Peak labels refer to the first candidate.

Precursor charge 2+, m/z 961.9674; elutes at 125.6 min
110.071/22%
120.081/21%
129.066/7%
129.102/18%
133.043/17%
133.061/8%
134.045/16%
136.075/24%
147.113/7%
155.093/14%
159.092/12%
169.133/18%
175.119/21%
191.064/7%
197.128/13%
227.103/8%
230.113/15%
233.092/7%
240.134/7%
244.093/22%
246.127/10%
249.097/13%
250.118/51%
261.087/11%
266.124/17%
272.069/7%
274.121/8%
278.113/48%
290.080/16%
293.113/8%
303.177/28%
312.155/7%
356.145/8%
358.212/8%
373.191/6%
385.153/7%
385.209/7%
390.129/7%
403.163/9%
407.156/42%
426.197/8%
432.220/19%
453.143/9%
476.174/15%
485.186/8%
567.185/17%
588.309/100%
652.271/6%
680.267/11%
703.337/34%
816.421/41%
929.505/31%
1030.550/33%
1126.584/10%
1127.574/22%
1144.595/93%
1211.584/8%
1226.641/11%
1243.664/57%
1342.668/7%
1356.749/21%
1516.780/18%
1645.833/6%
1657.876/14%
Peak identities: 175.119 y1, 303.177 y2, 432.220 y3, 588.309 y5, 703.337 y6, 816.421 y7, 929.505 y8, 1030.550 y9, 1144.595 y10, 1243.664 y11, 1356.749 y12, 1516.780 y13, 1645.833 y14, 278.113 b2, 407.156 b3, 567.185 b4, 680.267 b5, 1126.584 y10-H2O, 1127.574 y10-NH3, 1226.641 y11-NH3, 261.087 b2-NH3, 390.129 b3-NH3, 250.118 a2, 652.271 a5, 246.127 int C[+57.0215]L-CO, 272.069 int EC[+57.0215]-H2O, 274.121 int C[+57.0215]L, 290.080 int EC[+57.0215], 293.113 int YE, 373.191 int C[+57.0215]LV, 385.153 int EC[+57.0215]L-H2O, 385.209 int LDGV, 403.163 int EC[+57.0215]L, 453.143 int YEC[+57.0215], 133.043 imm C(cam), 136.075 imm Y
Possible peptides:
1. NYEC[+57.0215]LVNTLLDGVEQR - 99%
Mods: carbamidomethylation on C4
Theoretical neutral mass: 1921.9204 Da
Precursor error: -0.1 ppm
Share of listed intensity explained: 72%
Backbone bonds with an ion: 13 of 15
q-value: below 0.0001
From protein: Proteasome activator complex subunit 4 (Psme4, Q5SSW2)
Residues: 1142-1157
Species: Mus musculus
Order not shown by the fragments: N1-Y2, G12-V13

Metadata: Taxon: Mus musculus. Digestion of the proteins employed trypsin. Spectra were acquired by HCD fragmentation; the instrument was Orbitrap Exploris 480.